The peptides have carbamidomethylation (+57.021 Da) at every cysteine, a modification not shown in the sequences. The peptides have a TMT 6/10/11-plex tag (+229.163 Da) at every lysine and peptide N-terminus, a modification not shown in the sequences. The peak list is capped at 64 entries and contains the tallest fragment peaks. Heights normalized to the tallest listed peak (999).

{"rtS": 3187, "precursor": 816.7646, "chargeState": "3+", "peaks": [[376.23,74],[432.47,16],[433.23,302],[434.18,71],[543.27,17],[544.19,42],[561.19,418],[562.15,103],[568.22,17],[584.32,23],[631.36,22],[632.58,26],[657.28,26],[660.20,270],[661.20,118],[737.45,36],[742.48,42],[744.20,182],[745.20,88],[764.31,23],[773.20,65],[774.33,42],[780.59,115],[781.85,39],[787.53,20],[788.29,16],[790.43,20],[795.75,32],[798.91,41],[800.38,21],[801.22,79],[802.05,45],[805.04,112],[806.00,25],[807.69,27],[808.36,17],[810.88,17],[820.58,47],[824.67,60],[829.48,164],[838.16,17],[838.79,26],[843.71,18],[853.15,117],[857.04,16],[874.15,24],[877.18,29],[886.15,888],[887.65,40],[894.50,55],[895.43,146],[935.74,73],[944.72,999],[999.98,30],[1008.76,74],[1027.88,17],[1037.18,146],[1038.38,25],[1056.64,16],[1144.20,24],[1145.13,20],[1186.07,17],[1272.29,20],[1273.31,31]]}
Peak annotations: y1+ at 376.23, y2+ at 433.23, y2+ 13C at 434.18, y3-NH3+ at 544.19, y3+ at 561.19, y3+ 13C at 562.15, b12++ at 657.28, y4+ at 660.20, y4+ 13C at 661.20, b6+ at 744.20, b6+ 13C at 745.20, b7+ at 801.22, b7+ 13C at 802.05, b15-H2O++ at 829.48, y14++ at 853.15, b16-H2O++ at 886.15, b16++ at 895.43, b17++ at 944.72, b19++ at 1037.18
Possible identities:
1) ASGADIGPGTEQCTTLVQGK [99%]
Modifications: only the fixed ones | Calculated mass: 2447.2732 Da | Error: -0.5 ppm | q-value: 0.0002 | Observed mass: 2447.272 Da | Termini: one end was not made by the enzyme | Order not fixed by the main ion series: A1-I6, P8-Q12, C13-L16

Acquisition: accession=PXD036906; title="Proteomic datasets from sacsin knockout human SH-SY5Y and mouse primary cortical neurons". Source organism: Mus musculus. Protease: trypsin. Dissociation method: CID. Expect fragment mass errors of up to 0.5 m/z.